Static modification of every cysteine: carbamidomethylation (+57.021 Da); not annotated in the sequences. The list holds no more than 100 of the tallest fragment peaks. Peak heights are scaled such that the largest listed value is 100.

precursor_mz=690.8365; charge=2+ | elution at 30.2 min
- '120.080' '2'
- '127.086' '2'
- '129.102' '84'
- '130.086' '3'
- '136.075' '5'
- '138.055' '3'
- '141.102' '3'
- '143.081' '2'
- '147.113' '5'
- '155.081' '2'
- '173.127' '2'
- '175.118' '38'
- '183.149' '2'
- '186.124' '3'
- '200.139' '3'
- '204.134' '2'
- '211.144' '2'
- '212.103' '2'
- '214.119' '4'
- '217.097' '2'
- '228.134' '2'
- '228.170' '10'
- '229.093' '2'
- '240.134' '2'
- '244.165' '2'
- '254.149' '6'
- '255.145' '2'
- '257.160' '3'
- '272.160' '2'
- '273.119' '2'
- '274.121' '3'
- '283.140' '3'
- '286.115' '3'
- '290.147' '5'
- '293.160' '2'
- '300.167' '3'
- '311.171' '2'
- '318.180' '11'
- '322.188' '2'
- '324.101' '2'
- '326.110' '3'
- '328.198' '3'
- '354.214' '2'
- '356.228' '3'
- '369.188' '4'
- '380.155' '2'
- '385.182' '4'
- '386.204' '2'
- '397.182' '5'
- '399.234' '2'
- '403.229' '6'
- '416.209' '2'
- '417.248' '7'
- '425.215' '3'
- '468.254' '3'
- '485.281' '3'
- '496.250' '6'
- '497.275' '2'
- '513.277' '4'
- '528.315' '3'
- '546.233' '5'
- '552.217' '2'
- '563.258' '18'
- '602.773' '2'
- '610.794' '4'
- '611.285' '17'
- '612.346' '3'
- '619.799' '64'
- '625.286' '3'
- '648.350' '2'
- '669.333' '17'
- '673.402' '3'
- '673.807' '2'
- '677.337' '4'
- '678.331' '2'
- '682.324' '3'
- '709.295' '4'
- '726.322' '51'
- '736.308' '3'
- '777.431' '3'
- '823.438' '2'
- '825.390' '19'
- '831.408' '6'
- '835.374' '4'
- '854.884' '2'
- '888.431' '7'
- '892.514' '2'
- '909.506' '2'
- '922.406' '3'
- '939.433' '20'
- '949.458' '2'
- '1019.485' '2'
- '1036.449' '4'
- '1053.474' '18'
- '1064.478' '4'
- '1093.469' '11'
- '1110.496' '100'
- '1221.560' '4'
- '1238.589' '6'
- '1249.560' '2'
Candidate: (carb)-VKGNNVYCLDR
Match probability: 99%
Molecular formula: C57H93N19O19S | Monoisotopic mass: 1379.6616 Da | Precursor mass error: -2.3 ppm | Intensity explained: 60% | Backbone bonds with an ion: 10 of 10 | Residues the ladder does not order: none
Assignments: {"1110.50": "y9", "619.80": "y10^2", "726.32": "y5", "175.12": "y1", "939.43": "y7", "825.39": "y6", "1053.47": "y8", "563.26": "y4", "611.29": "y10-NH3^2", "1093.47": "y9-NH3", "254.15": "b2-NH3", "403.23": "y3", "1238.59": "y10", "136.08": "imm Y", "290.15": "y2", "546.23": "y4-NH3", "214.12": "NV internal", "1221.56": "y10-NH3", "709.30": "y5-NH3", "385.18": "GNNV internal", "1036.45": "y8-NH3", "610.79": "y10-H2O^2", "328.20": "b3", "186.12": "KG internal", "300.17": "KGN internal", "425.22": "b4-NH3", "286.12": "GNN internal", "682.32": "prec-NH3^2", "922.41": "y7-NH3", "274.12": "CL internal", "311.17": "b3-NH3", "143.08": "b1", "229.09": "NN internal", "324.10": "YC internal", "386.20": "y3-NH3", "273.12": "y2-NH3"}

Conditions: Sample organism: Homo sapiens. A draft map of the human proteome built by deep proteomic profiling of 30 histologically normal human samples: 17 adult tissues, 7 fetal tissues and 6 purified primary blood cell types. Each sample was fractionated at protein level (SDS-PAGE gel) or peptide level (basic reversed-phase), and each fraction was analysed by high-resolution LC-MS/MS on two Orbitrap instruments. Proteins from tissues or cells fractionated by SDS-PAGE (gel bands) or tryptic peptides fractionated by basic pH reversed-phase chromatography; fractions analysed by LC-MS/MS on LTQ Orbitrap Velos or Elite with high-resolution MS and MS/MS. Sample conditions: clinical group: histologically normal; time: fetal; material: testis; extract: basic reversed-phase peptide fractionation; method: basic reversed-phase fractionation, LTQ Orbitrap Elite; fraction: 26. Digestion protease: trypsin. Spectra were acquired by HCD fragmentation.